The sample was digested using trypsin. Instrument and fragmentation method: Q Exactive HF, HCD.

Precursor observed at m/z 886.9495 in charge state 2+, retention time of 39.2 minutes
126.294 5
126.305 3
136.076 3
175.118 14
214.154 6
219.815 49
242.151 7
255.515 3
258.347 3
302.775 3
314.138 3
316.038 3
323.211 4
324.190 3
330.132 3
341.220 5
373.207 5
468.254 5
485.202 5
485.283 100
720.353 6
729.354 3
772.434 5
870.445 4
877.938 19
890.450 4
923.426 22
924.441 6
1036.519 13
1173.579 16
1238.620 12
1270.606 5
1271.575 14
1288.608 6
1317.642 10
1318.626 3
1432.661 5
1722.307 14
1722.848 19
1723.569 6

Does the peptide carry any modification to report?
No modification to report.

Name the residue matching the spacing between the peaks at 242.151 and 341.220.
The spacing of 99.069 matches valine (V), whose residue mass is 99.068.

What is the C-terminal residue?
R = arginine.

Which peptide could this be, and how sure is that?
QIVMQHLGHEDPNVR
Confidence: almost certain

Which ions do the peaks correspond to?
mz,ion
485.283,y4
923.426,y8
877.938,precursor-H2O 2+
1173.579,b10
175.118,y1
1271.575,b11-NH3
1036.519,y9
242.151,b2
214.154,a2
1288.608,b11
720.353,b6-NH3
1432.661,y12
468.254,y4-NH3
1270.606,b11-H2O
341.220,b3
890.450,b8-NH3
323.211,b3-H2O
324.190,b3-NH3
729.354,y6

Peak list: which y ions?
y1, y4, y6, y8, y9 and y12.

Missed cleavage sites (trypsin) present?
No missed sites.

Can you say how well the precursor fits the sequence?
+3.2 ppm, based on a calculated m/z of 886.9467.

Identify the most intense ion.
At m/z 485.283 the ion is y4, which denotes the last 4 residues (PNVR), charge 1+.